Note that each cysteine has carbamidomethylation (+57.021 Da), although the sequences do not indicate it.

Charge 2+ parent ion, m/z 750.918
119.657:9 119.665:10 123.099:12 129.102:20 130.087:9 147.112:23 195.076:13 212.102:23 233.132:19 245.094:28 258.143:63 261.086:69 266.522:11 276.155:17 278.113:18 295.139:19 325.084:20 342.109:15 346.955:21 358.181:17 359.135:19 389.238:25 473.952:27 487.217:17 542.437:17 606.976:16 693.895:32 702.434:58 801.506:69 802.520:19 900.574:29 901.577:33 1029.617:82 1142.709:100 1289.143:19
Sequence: NPM(ox)LEVVSLLLEK (0.99)
Modified residues: oxidation on M3
Molecular formula: C67H117N15O21S
Share of listed intensity explained: 71%
Organism: Homo sapiens
Measured neutral mass: 1499.821 Da
Peak annotations:
y1-18: 129.102
y1-17: 130.087
y1: 147.112
b2-17: 195.076
b2: 212.102
internal-PM(ox): 245.094
y2-18: 258.143
y2: 276.155
b3-64: 295.139
b3-17: 342.109
internal-PM(ox)L: 358.181
b3: 359.135
y3: 389.238
internal-PM(ox)LE: 487.217
y12^2+: 693.895
y6: 702.434
y7: 801.506
y8: 900.574
y8 13C: 901.577
y9: 1029.617
y10: 1142.709

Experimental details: Organism of origin: Homo sapiens. The peptides come from proteins digested with trypsin. How were the ions fragmented? By HCD.